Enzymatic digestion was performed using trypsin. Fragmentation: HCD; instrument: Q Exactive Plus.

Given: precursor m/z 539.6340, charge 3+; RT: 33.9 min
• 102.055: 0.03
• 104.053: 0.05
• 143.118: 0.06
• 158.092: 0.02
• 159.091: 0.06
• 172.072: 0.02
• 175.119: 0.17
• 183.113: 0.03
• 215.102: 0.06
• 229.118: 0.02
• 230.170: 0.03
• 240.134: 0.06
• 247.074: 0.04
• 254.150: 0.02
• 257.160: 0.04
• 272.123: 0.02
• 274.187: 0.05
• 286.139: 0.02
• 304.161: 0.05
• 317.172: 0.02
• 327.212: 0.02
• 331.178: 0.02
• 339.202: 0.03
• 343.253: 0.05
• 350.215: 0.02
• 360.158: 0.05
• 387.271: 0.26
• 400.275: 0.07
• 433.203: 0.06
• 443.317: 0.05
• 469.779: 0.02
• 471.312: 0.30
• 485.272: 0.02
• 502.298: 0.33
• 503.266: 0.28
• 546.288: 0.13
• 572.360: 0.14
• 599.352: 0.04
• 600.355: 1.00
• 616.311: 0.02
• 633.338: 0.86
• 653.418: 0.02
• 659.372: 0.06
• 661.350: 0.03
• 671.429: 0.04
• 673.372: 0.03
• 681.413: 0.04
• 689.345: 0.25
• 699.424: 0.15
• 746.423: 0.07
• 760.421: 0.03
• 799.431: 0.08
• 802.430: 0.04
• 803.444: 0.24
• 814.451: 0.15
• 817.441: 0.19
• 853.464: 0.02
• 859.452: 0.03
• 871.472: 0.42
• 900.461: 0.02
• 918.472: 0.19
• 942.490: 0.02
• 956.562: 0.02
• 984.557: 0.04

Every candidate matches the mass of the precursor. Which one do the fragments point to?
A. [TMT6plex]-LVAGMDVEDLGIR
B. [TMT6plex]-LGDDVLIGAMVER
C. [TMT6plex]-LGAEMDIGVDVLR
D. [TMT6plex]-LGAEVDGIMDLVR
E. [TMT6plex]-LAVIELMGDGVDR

D, [TMT6plex]-LGAEVDGIMDLVR.

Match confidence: very high
Annotated peaks: 102.06 is imm E, 104.05 is imm M, 158.09 is y1-NH3, 175.12 is y1, 215.10 is internal-VD, 229.12 is internal-EV, 230.17 is tag ion, 247.07 is internal-MD, 257.16 is y2-NH3, 272.12 is internal-VDG, 274.19 is y2, 286.14 is internal-DGI, 317.17 is y5++, 343.25 is b1, 360.16 is internal-IMD, 387.27 is y3, 400.28 is b2, 443.32 is a3, 471.31 is b3, 485.27 is y4-NH3, 502.30 is y4, 572.36 is a4, 600.36 is b4, 616.31 is y5-NH3, 633.34 is y5, 671.43 is a5, 681.41 is b5-H2O, 699.42 is b5, 746.42 is y6, 803.44 is y7, 814.45 is b6, 853.46 is b7-H2O, 871.47 is b7, 900.46 is y8-H2O, 918.47 is y8, 956.56 is a8, 984.56 is b8